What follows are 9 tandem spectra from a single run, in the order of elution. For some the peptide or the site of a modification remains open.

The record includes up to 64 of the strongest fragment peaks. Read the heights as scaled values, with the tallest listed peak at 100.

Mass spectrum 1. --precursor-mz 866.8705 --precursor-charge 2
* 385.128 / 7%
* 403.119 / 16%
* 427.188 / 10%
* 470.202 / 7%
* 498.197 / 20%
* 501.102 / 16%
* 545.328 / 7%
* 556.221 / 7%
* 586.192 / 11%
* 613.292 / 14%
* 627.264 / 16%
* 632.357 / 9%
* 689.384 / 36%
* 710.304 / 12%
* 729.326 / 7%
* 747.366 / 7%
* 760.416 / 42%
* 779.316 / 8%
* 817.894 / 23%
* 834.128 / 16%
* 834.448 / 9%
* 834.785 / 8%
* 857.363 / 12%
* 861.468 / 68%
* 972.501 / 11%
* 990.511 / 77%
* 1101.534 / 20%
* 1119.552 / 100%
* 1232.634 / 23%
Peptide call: MS[Phospho]SDLEETAGSTSIPK [strong]; or MSS[Phospho]DLEETAGSTSIPK [very weak]
The site of the modification is ambiguous.
Precursor mass error: -0.6 ppm
Intensity explained: 70%
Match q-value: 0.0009
Peptide ends: one end was not made by the enzyme
Ions assigned under the best match:
* 385.128 / 7% = unassigned
* 403.119 / 16% = unassigned
* 427.188 / 10% = unassigned
* 470.202 / 7% = unassigned
* 498.197 / 20% = unassigned
* 501.102 / 16% = b4
* 545.328 / 7% = y5
* 556.221 / 7% = unassigned
* 586.192 / 11% = unassigned
* 613.292 / 14% = unassigned
* 627.264 / 16% = unassigned
* 632.357 / 9% = y6
* 689.384 / 36% = y7
* 710.304 / 12% = unassigned
* 729.326 / 7% = unassigned
* 747.366 / 7% = unassigned
* 760.416 / 42% = y8
* 779.316 / 8% = unassigned
* 817.894 / 23% = precursor-98(2+)
* 834.128 / 16% = unassigned
* 834.448 / 9% = unassigned
* 834.785 / 8% = unassigned
* 857.363 / 12% = unassigned
* 861.468 / 68% = y9
* 972.501 / 11% = y10-18
* 990.511 / 77% = y10
* 1101.534 / 20% = y11-18
* 1119.552 / 100% = y11
* 1232.634 / 23% = y12

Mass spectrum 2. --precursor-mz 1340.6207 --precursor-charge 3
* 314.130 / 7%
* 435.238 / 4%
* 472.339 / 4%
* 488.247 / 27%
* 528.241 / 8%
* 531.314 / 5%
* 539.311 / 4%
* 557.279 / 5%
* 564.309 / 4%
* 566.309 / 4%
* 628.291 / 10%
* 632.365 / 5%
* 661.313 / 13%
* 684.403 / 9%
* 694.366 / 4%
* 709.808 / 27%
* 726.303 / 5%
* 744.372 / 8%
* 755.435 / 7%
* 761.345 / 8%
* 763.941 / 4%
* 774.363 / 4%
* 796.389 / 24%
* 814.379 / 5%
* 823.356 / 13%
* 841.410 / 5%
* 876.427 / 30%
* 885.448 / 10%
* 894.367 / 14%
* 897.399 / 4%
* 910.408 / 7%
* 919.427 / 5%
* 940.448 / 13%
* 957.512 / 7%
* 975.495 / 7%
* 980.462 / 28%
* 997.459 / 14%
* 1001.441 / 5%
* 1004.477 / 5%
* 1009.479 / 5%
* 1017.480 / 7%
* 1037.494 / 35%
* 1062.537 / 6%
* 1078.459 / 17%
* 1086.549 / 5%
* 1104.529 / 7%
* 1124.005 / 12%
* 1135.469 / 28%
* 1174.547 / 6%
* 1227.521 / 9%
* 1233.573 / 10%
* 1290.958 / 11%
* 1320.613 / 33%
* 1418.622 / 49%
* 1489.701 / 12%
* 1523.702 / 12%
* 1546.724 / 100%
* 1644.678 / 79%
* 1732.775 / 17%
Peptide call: QSHFPETLGPPSASSPESPVLAASPEPWGPSPAAS[Phospho]PESR selected as M+1 [strong]
Intensity explained: 66%
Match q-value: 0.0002
Ions assigned:
* 314.130 / 7% = unassigned
* 435.238 / 4% = unassigned
* 472.339 / 4% = unassigned
* 488.247 / 27% = y4
* 528.241 / 8% = unassigned
* 531.314 / 5% = unassigned
* 539.311 / 4% = unassigned
* 557.279 / 5% = unassigned
* 564.309 / 4% = unassigned
* 566.309 / 4% = unassigned
* 628.291 / 10% = y6-98
* 632.365 / 5% = unassigned
* 661.313 / 13% = unassigned
* 684.403 / 9% = unassigned
* 694.366 / 4% = unassigned
* 709.808 / 27% = y13(2+)
* 726.303 / 5% = b6
* 744.372 / 8% = unassigned
* 755.435 / 7% = unassigned
* 761.345 / 8% = unassigned
* 763.941 / 4% = unassigned
* 774.363 / 4% = unassigned
* 796.389 / 24% = y8-98
* 814.379 / 5% = unassigned
* 823.356 / 13% = unassigned
* 841.410 / 5% = unassigned
* 876.427 / 30% = unassigned
* 885.448 / 10% = unassigned
* 894.367 / 14% = y8
* 897.399 / 4% = unassigned
* 910.408 / 7% = b18-17(2+)
* 919.427 / 5% = unassigned
* 940.448 / 13% = b8
* 957.512 / 7% = unassigned
* 975.495 / 7% = unassigned
* 980.462 / 28% = b9-17
* 997.459 / 14% = b9
* 1001.441 / 5% = unassigned
* 1004.477 / 5% = unassigned
* 1009.479 / 5% = unassigned
* 1017.480 / 7% = unassigned
* 1037.494 / 35% = y11-98
* 1062.537 / 6% = unassigned
* 1078.459 / 17% = y10
* 1086.549 / 5% = y22-98(2+)
* 1104.529 / 7% = unassigned
* 1124.005 / 12% = unassigned
* 1135.469 / 28% = y11
* 1174.547 / 6% = b11-17
* 1227.521 / 9% = unassigned
* 1233.573 / 10% = unassigned
* 1290.958 / 11% = unassigned
* 1320.613 / 33% = y13-98
* 1418.622 / 49% = y13
* 1489.701 / 12% = unassigned
* 1523.702 / 12% = b15
* 1546.724 / 100% = y15-98
* 1644.678 / 79% = y15
* 1732.775 / 17% = b17-17

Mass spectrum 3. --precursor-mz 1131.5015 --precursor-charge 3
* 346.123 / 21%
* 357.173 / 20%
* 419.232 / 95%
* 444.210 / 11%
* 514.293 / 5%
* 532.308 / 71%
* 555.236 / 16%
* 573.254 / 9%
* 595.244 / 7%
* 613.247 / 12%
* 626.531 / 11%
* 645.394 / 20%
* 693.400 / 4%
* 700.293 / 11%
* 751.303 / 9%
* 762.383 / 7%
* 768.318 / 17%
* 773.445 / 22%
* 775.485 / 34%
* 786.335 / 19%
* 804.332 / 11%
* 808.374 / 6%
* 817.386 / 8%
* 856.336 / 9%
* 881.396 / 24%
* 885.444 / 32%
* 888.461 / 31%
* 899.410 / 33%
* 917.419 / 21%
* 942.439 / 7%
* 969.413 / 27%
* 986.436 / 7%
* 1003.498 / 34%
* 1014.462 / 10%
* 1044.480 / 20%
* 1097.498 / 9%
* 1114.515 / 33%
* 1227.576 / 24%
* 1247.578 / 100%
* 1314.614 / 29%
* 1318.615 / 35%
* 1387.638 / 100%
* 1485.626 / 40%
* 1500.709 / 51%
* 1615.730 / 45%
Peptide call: QDLSEGSSISQLSFAEDIS[Phospho]ADEDDQILSQGK [very strong]
Precursor mass error: -0.0 ppm
Intensity explained: 77%
Peptide ends: one end was not made by the enzyme
Ions assigned:
* 346.123 / 21% = unassigned
* 357.173 / 20% = b3
* 419.232 / 95% = y4
* 444.210 / 11% = b4
* 514.293 / 5% = y5-18
* 532.308 / 71% = y5
* 555.236 / 16% = b5-18
* 573.254 / 9% = b5
* 595.244 / 7% = unassigned
* 613.247 / 12% = b6-17
* 626.531 / 11% = unassigned
* 645.394 / 20% = y6
* 693.400 / 4% = unassigned
* 700.293 / 11% = unassigned
* 751.303 / 9% = unassigned
* 762.383 / 7% = unassigned
* 768.318 / 17% = unassigned
* 773.445 / 22% = y7
* 775.485 / 34% = unassigned
* 786.335 / 19% = b8-18
* 804.332 / 11% = b8
* 808.374 / 6% = y15-98(2+)
* 817.386 / 8% = unassigned
* 856.336 / 9% = unassigned
* 881.396 / 24% = unassigned
* 885.444 / 32% = unassigned
* 888.461 / 31% = y8
* 899.410 / 33% = b9-18
* 917.419 / 21% = b9
* 942.439 / 7% = unassigned
* 969.413 / 27% = unassigned
* 986.436 / 7% = b10-18
* 1003.498 / 34% = y9
* 1014.462 / 10% = unassigned
* 1044.480 / 20% = unassigned
* 1097.498 / 9% = unassigned
* 1114.515 / 33% = b11-18
* 1227.576 / 24% = b12-18
* 1247.578 / 100% = y11
* 1314.614 / 29% = b13-18
* 1318.615 / 35% = y12
* 1387.638 / 100% = y13-98
* 1485.626 / 40% = y13
* 1500.709 / 51% = y14-98
* 1615.730 / 45% = y15-98

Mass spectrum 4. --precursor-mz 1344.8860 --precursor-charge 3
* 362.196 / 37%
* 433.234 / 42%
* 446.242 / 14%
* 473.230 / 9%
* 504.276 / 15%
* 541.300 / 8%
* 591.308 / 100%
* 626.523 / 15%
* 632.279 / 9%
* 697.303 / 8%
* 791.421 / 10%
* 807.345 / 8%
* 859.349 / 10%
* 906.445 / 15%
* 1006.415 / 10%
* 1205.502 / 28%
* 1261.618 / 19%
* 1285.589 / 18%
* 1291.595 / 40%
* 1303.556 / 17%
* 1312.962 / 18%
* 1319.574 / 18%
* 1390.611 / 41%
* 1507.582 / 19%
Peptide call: SQSEESASAFSADDLMSIDLAEQMANDS[Phospho]DDSISAATNK selected as M+1 [weak]
Ions assigned:
* 362.196 / 37% = y3
* 433.234 / 42% = y4
* 446.242 / 14% = unassigned
* 473.230 / 9% = unassigned
* 504.276 / 15% = y5
* 541.300 / 8% = unassigned
* 591.308 / 100% = y6
* 626.523 / 15% = unassigned
* 632.279 / 9% = unassigned
* 697.303 / 8% = unassigned
* 791.421 / 10% = y8
* 807.345 / 8% = unassigned
* 859.349 / 10% = b9-18
* 906.445 / 15% = y9
* 1006.415 / 10% = b10-18
* 1205.502 / 28% = y12-98
* 1261.618 / 19% = unassigned
* 1285.589 / 18% = unassigned
* 1291.595 / 40% = unassigned
* 1303.556 / 17% = unassigned
* 1312.962 / 18% = unassigned
* 1319.574 / 18% = y13-98
* 1390.611 / 41% = y14-98
* 1507.582 / 19% = b15-18

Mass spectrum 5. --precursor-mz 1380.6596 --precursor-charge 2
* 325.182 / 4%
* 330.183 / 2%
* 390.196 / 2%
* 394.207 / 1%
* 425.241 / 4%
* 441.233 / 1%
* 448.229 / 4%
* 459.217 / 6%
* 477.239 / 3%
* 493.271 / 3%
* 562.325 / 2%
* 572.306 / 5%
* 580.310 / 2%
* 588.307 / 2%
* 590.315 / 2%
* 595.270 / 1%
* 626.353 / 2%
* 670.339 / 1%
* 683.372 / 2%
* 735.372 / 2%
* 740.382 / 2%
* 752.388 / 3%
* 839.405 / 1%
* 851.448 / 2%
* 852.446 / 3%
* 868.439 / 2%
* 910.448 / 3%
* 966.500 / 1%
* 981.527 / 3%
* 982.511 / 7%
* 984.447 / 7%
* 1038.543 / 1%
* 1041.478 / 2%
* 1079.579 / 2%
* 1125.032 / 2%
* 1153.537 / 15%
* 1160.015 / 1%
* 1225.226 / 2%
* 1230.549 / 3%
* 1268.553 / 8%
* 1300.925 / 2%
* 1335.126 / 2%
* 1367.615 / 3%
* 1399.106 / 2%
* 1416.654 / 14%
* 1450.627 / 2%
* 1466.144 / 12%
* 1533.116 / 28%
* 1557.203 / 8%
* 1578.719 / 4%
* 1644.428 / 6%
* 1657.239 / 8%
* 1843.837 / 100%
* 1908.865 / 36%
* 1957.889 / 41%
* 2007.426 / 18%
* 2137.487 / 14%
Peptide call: DVPATREVLGS[Phospho]LPNVFS[Phospho]ALC[Carbamidomethyl]LNAR selected as M+1 [weak]
Ions assigned:
* 325.182 / 4% = unassigned
* 330.183 / 2% = unassigned
* 390.196 / 2% = unassigned
* 394.207 / 1% = unassigned
* 425.241 / 4% = unassigned
* 441.233 / 1% = unassigned
* 448.229 / 4% = unassigned
* 459.217 / 6% = unassigned
* 477.239 / 3% = unassigned
* 493.271 / 3% = unassigned
* 562.325 / 2% = unassigned
* 572.306 / 5% = unassigned
* 580.310 / 2% = unassigned
* 588.307 / 2% = unassigned
* 590.315 / 2% = unassigned
* 595.270 / 1% = unassigned
* 626.353 / 2% = unassigned
* 670.339 / 1% = unassigned
* 683.372 / 2% = unassigned
* 735.372 / 2% = unassigned
* 740.382 / 2% = unassigned
* 752.388 / 3% = unassigned
* 839.405 / 1% = unassigned
* 851.448 / 2% = unassigned
* 852.446 / 3% = unassigned
* 868.439 / 2% = b8
* 910.448 / 3% = unassigned
* 966.500 / 1% = unassigned
* 981.527 / 3% = b9
* 982.511 / 7% = unassigned
* 984.447 / 7% = unassigned
* 1038.543 / 1% = b10
* 1041.478 / 2% = unassigned
* 1079.579 / 2% = unassigned
* 1125.032 / 2% = unassigned
* 1153.537 / 15% = unassigned
* 1160.015 / 1% = unassigned
* 1225.226 / 2% = unassigned
* 1230.549 / 3% = y10
* 1268.553 / 8% = unassigned
* 1300.925 / 2% = unassigned
* 1335.126 / 2% = unassigned
* 1367.615 / 3% = unassigned
* 1399.106 / 2% = unassigned
* 1416.654 / 14% = unassigned
* 1450.627 / 2% = unassigned
* 1466.144 / 12% = unassigned
* 1533.116 / 28% = unassigned
* 1557.203 / 8% = unassigned
* 1578.719 / 4% = unassigned
* 1644.428 / 6% = unassigned
* 1657.239 / 8% = unassigned
* 1843.837 / 100% = unassigned
* 1908.865 / 36% = unassigned
* 1957.889 / 41% = unassigned
* 2007.426 / 18% = unassigned
* 2137.487 / 14% = unassigned

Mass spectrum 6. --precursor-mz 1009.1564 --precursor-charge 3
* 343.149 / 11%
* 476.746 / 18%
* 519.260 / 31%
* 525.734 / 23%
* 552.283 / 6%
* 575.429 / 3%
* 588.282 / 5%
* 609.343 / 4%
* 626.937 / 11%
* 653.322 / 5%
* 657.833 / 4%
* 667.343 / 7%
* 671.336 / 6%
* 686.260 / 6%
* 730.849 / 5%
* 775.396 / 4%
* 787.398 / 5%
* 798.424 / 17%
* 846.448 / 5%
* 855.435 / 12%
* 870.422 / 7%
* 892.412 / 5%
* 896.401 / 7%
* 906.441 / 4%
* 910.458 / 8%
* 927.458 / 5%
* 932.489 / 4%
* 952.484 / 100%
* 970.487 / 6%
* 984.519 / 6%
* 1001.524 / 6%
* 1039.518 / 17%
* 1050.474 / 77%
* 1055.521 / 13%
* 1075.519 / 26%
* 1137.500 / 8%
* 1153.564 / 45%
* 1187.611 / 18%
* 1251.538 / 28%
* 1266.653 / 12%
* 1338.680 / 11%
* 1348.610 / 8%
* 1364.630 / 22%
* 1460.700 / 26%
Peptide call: DAGVGGLTQAGFLSGELALNS[Phospho]P[Oxidation]GPLSPSGMK selected as M+1 [weak]; or DAGVGGLTQAGFLSGELALNSPGPLS[Phospho]PSGM[Oxidation]K selected as M+1 [very weak]
The site of the modification is ambiguous.
Ions assigned under the best match:
* 343.149 / 11% = unassigned
* 476.746 / 18% = unassigned
* 519.260 / 31% = y5
* 525.734 / 23% = unassigned
* 552.283 / 6% = b7-18
* 575.429 / 3% = unassigned
* 588.282 / 5% = y6-18
* 609.343 / 4% = unassigned
* 626.937 / 11% = unassigned
* 653.322 / 5% = b8-18
* 657.833 / 4% = unassigned
* 667.343 / 7% = unassigned
* 671.336 / 6% = b8
* 686.260 / 6% = unassigned
* 730.849 / 5% = unassigned
* 775.396 / 4% = unassigned
* 787.398 / 5% = unassigned
* 798.424 / 17% = y8-18
* 846.448 / 5% = unassigned
* 855.435 / 12% = y9-18
* 870.422 / 7% = b10
* 892.412 / 5% = unassigned
* 896.401 / 7% = unassigned
* 906.441 / 4% = unassigned
* 910.458 / 8% = unassigned
* 927.458 / 5% = b11
* 932.489 / 4% = unassigned
* 952.484 / 100% = unassigned
* 970.487 / 6% = unassigned
* 984.519 / 6% = unassigned
* 1001.524 / 6% = unassigned
* 1039.518 / 17% = unassigned
* 1050.474 / 77% = unassigned
* 1055.521 / 13% = y11-98
* 1075.519 / 26% = unassigned
* 1137.500 / 8% = unassigned
* 1153.564 / 45% = unassigned
* 1187.611 / 18% = b13
* 1251.538 / 28% = unassigned
* 1266.653 / 12% = unassigned
* 1338.680 / 11% = unassigned
* 1348.610 / 8% = unassigned
* 1364.630 / 22% = unassigned
* 1460.700 / 26% = b16

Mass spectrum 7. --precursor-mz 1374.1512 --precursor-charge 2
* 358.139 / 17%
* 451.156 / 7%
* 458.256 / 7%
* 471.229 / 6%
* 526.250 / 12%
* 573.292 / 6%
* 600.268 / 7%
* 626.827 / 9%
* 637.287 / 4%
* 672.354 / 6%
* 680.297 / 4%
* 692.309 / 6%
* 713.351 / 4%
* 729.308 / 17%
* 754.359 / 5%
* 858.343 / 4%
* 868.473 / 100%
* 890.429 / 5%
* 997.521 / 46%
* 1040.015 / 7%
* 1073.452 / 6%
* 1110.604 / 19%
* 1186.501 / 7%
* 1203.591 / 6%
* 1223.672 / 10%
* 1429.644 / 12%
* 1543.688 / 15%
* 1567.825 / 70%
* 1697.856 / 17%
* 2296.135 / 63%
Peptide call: SS[Phospho]PVPEMLEESQELLEPVVDDVPK selected as M+1 [weak]; or S[Phospho]SPVPEMLEESQELLEPVVDDVPK selected as M+1 [very weak]
The site of the modification is ambiguous.
Ions assigned under the best match:
* 358.139 / 17% = int. PEM
* 451.156 / 7% = b4
* 458.256 / 7% = y4
* 471.229 / 6% = int. PEML
* 526.250 / 12% = int. PVVDD
* 573.292 / 6% = y5
* 600.268 / 7% = int. PEMLE
* 626.827 / 9% = unassigned
* 637.287 / 4% = unassigned
* 672.354 / 6% = y6
* 680.297 / 4% = unassigned
* 692.309 / 6% = unassigned
* 713.351 / 4% = unassigned
* 729.308 / 17% = int. PEMLEE
* 754.359 / 5% = unassigned
* 858.343 / 4% = unassigned
* 868.473 / 100% = y8
* 890.429 / 5% = unassigned
* 997.521 / 46% = y9
* 1040.015 / 7% = unassigned
* 1073.452 / 6% = unassigned
* 1110.604 / 19% = y10
* 1186.501 / 7% = unassigned
* 1203.591 / 6% = unassigned
* 1223.672 / 10% = y11
* 1429.644 / 12% = unassigned
* 1543.688 / 15% = unassigned
* 1567.825 / 70% = y14
* 1697.856 / 17% = unassigned
* 2296.135 / 63% = y20

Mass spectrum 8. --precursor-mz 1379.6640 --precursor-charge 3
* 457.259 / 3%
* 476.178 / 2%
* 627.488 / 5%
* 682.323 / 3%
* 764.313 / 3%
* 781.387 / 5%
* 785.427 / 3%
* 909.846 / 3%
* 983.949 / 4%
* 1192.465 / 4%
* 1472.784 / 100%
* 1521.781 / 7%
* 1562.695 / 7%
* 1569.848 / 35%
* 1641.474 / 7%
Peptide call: S[Phospho]DSMTFLGC[Carbamidomethyl]IPPN[Deamidated]PFEVPLAEAIPLADQPHLLQPNAR [very weak]; or S[Phospho]DSMTFLGC[Carbamidomethyl]IPPNPFEVPLAEAIPLADQPHLLQPNAR selected as M+1 [very weak]; or SDS[Phospho]MTFLGC[Carbamidomethyl]IPPNPFEVPLAEAIPLADQPHLLQPNAR selected as M+1 [very weak]; or SDSMT[Phospho]FLGC[Carbamidomethyl]IPPNPFEVPLAEAIPLADQPHLLQPNAR selected as M+1 [very weak]
Ions assigned under the best match:
* 457.259 / 3% = y4
* 476.178 / 2% = unassigned
* 627.488 / 5% = unassigned
* 682.323 / 3% = unassigned
* 764.313 / 3% = b7-98
* 781.387 / 5% = unassigned
* 785.427 / 3% = y14(2+)
* 909.846 / 3% = unassigned
* 983.949 / 4% = unassigned
* 1192.465 / 4% = unassigned
* 1472.784 / 100% = y13
* 1521.781 / 7% = unassigned
* 1562.695 / 7% = unassigned
* 1569.848 / 35% = y14
* 1641.474 / 7% = unassigned

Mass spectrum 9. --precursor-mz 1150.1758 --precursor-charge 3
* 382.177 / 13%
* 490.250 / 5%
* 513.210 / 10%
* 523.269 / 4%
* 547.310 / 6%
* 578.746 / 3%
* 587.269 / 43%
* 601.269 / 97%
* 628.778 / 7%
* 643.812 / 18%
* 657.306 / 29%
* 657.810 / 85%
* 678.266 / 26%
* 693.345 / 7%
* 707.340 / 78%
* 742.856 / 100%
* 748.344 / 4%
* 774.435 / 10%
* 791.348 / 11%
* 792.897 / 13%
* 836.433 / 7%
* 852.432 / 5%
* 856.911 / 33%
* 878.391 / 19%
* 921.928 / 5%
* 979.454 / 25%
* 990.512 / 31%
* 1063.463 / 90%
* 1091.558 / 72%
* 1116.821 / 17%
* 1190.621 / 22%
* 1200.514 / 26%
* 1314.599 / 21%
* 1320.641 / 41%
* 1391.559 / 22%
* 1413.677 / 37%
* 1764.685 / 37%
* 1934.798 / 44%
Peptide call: YAFMPLIDDS[Phospho]DDEIEEFM[Oxidation]VTSENLTEGIK selected as M+1 [moderate]; or YAFM[Oxidation]PLIDDS[Phospho]DDEIEEFMVTSENLTEGIK selected as M+1 [very weak]
The site of the modification is ambiguous.
Ions assigned under the best match:
* 382.177 / 13% = b3
* 490.250 / 5% = unassigned
* 513.210 / 10% = b4
* 523.269 / 4% = unassigned
* 547.310 / 6% = y5
* 578.746 / 3% = unassigned
* 587.269 / 43% = unassigned
* 601.269 / 97% = unassigned
* 628.778 / 7% = unassigned
* 643.812 / 18% = unassigned
* 657.306 / 29% = unassigned
* 657.810 / 85% = unassigned
* 678.266 / 26% = unassigned
* 693.345 / 7% = unassigned
* 707.340 / 78% = unassigned
* 742.856 / 100% = y13(2+)
* 748.344 / 4% = unassigned
* 774.435 / 10% = y7
* 791.348 / 11% = unassigned
* 792.897 / 13% = unassigned
* 836.433 / 7% = b7
* 852.432 / 5% = unassigned
* 856.911 / 33% = unassigned
* 878.391 / 19% = unassigned
* 921.928 / 5% = unassigned
* 979.454 / 25% = unassigned
* 990.512 / 31% = y9
* 1063.463 / 90% = unassigned
* 1091.558 / 72% = y10
* 1116.821 / 17% = unassigned
* 1190.621 / 22% = y11
* 1200.514 / 26% = unassigned
* 1314.599 / 21% = unassigned
* 1320.641 / 41% = y12-17
* 1391.559 / 22% = unassigned
* 1413.677 / 37% = unassigned
* 1764.685 / 37% = unassigned
* 1934.798 / 44% = unassigned

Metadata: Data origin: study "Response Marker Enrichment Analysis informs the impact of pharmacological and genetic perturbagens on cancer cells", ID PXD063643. The sample analysed here came from Homo sapiens. Recorded for this sample: strain: P31/FUJ; material: acute myeloid leukaemia cell line cells; health: acute myeloid leukaemia; treatment: cytarabine; dose: 2 µM; time: 24 h; extract: phosphopeptide enrichment (TiO2). The sample was digested using trypsin. MS used: Q Exactive.